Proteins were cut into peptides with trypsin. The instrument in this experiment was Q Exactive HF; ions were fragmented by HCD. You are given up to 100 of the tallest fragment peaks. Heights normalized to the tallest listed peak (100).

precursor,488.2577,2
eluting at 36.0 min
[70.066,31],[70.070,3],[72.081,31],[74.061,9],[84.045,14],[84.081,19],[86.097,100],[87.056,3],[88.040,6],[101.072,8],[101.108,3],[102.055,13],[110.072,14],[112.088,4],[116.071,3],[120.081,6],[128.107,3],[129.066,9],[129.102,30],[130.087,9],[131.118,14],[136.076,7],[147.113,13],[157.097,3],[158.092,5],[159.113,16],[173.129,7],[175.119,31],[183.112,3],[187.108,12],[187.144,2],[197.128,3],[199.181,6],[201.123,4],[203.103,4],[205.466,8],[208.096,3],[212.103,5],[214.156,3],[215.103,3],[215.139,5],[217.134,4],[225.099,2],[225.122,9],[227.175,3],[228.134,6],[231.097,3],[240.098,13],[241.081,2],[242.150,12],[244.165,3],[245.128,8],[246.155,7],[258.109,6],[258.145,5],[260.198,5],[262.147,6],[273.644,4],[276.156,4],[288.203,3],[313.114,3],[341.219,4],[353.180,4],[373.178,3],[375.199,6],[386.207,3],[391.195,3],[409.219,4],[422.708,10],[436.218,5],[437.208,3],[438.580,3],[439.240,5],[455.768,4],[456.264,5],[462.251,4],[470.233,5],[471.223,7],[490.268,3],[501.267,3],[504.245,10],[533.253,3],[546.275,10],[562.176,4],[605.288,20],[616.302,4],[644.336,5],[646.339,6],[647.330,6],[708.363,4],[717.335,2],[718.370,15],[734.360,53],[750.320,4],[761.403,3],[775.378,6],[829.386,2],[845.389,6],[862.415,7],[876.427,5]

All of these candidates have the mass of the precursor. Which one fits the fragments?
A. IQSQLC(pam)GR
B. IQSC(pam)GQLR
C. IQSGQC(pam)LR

IQSGQC(pam)LR, candidate C.

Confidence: probable, 90%
Fragment annotation: 84.045 -> Q-NH3 immonium, 86.097 -> L/I immonium, 101.072 -> Q immonium, 112.088 -> R-NH3 immonium, 158.092 -> y1-NH3, 175.119 -> y1, 214.156 -> a2, 225.122 -> b2-NH3, 242.150 -> b2, 288.203 -> y2, 386.207 -> b4, 422.708 -> y7-H2O^2, 462.251 -> y3, 647.330 -> y5, 717.335 -> y6-NH3, 734.360 -> y6, 845.389 -> y7-NH3, 862.415 -> y7